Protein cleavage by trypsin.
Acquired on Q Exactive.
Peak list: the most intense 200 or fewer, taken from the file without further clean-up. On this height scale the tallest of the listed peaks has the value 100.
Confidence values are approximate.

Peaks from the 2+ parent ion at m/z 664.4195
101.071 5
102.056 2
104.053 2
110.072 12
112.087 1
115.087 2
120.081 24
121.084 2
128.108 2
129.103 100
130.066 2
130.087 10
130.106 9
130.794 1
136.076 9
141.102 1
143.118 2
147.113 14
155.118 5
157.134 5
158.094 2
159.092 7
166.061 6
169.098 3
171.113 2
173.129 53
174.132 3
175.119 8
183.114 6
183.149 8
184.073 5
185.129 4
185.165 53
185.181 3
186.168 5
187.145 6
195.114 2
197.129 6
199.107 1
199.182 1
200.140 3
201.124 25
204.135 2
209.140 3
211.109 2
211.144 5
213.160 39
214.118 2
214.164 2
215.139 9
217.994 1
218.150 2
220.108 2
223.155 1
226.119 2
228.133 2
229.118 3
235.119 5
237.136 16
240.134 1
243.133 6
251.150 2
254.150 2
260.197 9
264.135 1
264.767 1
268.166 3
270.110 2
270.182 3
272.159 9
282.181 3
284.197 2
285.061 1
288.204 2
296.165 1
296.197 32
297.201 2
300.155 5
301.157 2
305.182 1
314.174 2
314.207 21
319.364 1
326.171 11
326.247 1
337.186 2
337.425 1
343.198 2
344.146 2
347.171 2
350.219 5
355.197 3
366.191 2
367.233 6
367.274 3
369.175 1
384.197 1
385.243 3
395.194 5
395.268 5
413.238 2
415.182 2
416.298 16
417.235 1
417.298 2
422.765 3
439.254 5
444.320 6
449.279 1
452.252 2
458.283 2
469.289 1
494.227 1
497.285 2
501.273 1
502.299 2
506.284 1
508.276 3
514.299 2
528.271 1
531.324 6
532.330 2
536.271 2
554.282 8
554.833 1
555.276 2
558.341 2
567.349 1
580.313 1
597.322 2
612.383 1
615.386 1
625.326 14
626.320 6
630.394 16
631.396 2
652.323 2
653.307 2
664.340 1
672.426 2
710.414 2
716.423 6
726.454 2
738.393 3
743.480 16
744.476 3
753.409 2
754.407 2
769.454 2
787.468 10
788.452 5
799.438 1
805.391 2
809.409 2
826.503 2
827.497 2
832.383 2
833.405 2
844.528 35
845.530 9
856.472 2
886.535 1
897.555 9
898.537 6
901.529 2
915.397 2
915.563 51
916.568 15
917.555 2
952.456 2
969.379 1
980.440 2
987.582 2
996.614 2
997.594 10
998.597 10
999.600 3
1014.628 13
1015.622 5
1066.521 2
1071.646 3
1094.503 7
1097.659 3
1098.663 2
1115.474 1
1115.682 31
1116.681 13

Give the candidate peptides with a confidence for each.
LVTVATLVDRLK, probability 0.99

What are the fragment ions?
112.087 R-NH3 immonium | 129.103 y1-H2O | 130.087 y1-NH3 | 130.106 y1-H2O+i | 143.118 VA-CO internal | 147.113 y1 | 171.113 VA internal | 173.129 VT-CO internal | 174.132 VT-CO internal+i | 183.114 VT-H2O internal | 185.165 a2 | 186.168 a2+i | 187.145 TL-CO internal | 197.129 TL-H2O internal | 201.124 VT internal | 213.160 b2 | 214.164 b2+i | 215.139 TL internal | 254.150 TVA-H2O internal | 260.197 y2 | 272.159 TVA internal | 296.197 b3-H2O | 297.201 b3-H2O+i | 314.207 b3 | 385.243 VATL internal | 395.268 b4-H2O | 416.298 y3 | 417.298 y3+i | 422.765 y7^2 | 449.279 y8-H2O^2 | 458.283 y8^2 | 514.299 y4-NH3 | 531.324 y4 | 532.330 y4+i | 558.341 y10^2 | 567.349 b6-H2O | 612.383 y5-H2O | 630.394 y5 | 631.396 y5+i | 726.454 y6-NH3 | 743.480 y6 | 826.503 y7-H2O | 844.528 y7 | 845.530 y7+i | 897.555 y8-H2O | 898.537 y8-NH3 | 915.563 y8 | 916.568 y8+i | 996.614 y9-H2O | 997.594 y9-NH3 | 998.597 y9-NH3+i | 999.600 y9-NH3+2i | 1014.628 y9 | 1097.659 y10-H2O | 1098.663 y10-H2O+i | 1115.682 y10 | 1116.681 y10+i

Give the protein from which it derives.
Small ribosomal subunit protein eS25 (rps-25, Q7SC06), residues 47 to 58.